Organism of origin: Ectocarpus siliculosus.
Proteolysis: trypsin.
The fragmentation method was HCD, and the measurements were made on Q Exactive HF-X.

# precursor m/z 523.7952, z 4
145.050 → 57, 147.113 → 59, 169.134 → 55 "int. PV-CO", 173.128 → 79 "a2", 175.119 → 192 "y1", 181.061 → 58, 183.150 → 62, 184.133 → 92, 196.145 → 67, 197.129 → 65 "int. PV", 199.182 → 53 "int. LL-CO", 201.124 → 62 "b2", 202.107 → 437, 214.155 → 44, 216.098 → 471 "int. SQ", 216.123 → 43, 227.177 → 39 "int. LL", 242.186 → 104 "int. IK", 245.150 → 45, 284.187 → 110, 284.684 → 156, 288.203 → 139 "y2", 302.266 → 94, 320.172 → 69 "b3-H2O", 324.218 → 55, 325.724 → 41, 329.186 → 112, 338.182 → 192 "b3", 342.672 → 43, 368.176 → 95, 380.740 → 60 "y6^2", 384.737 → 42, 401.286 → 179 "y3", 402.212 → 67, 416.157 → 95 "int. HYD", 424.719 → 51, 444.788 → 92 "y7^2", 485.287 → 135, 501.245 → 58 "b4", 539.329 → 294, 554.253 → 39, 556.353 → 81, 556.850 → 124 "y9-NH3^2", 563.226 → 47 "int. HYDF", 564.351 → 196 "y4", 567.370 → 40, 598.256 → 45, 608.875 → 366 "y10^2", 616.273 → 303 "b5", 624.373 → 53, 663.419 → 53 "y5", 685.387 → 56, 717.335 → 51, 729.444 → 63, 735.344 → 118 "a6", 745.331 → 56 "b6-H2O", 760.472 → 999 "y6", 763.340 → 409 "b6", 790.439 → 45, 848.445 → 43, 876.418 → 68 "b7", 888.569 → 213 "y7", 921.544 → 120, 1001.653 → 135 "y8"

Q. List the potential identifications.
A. {"SLHYDFLSQIKPVYLLR": 0.99}

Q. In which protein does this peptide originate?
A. DUF1995 domain-containing protein (Esi_0000_0349, D8LBB0), residues 206 to 222.